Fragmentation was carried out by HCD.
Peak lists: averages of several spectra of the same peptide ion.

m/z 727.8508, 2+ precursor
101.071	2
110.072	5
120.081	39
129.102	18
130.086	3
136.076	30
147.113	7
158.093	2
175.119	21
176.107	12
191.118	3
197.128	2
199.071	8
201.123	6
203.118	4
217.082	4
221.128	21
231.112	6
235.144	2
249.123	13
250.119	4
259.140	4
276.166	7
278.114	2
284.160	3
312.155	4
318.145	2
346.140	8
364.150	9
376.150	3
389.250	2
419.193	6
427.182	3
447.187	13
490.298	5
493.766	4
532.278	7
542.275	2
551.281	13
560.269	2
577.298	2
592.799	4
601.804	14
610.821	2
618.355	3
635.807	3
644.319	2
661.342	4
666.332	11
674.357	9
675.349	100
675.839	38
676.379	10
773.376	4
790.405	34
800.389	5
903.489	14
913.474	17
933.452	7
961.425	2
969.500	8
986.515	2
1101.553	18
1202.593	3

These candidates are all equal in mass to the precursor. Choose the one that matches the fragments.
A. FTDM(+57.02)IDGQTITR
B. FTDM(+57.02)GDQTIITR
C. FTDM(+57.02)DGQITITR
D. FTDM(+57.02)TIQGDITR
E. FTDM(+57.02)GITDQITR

A

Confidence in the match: 0.99
Fragment annotation:
* 101.071 = imm Q
* 120.081 = imm F
* 158.093 = y1-NH3
* 175.119 = y1
* 221.128 = a2
* 231.112 = b2-H2O
* 249.123 = b2
* 259.140 = y2-NH3
* 276.166 = y2
* 346.140 = b3-H2O
* 364.150 = b3
* 389.250 = y3
* 490.298 = y4
* 618.355 = y5
* 773.376 = y7-NH3
* 790.405 = y7
* 903.489 = y8